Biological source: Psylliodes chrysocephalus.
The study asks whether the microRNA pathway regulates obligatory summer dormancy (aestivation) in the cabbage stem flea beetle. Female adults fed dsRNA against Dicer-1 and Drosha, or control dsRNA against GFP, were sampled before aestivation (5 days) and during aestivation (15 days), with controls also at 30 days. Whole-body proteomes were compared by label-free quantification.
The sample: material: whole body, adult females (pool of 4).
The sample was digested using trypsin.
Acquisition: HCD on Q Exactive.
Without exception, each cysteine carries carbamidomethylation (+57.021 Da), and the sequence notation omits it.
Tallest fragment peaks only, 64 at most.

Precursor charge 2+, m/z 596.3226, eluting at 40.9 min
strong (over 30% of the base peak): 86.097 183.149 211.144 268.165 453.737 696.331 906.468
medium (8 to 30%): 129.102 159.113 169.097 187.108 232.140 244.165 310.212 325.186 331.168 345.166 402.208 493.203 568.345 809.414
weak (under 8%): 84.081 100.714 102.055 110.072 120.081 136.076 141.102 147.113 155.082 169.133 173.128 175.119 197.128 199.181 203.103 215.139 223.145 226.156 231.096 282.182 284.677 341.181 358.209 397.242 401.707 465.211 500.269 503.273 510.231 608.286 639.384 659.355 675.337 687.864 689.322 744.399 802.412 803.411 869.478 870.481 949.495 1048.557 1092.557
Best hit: VSVPIVSYDGR
Confidence: 0.99
Mods: none; Monoisotopic mass: 1190.6295 Da; Explained intensity: 70%; Protein match: Uncharacterized protein (PSYICH_LOCUS10994, A0A9P0D3R4); Location: 166-176; Residues the ladder does not order: V1-S2, V6-S7, Y8-D9
Explained peaks: 175.119 is y1; 232.140 is y2; 510.231 is y4; 696.331 is y6; 809.414 is y7; 906.468 is y8; 453.737 is y8^2; 503.273 is y9^2; 187.108 is b2; 493.203 is y4-NH3; 169.097 is b2-H2O; 268.165 is b3-H2O; 159.113 is a2; 169.133 is internal-VP-CO; 183.149 is internal-PI-CO; 197.128 is internal-VP; 211.144 is internal-PI; 310.212 is internal-VPI; 397.242 is internal-SVPI; 675.337 is internal-PIVSYD; 86.097 is immonium L/I; 136.076 is immonium Y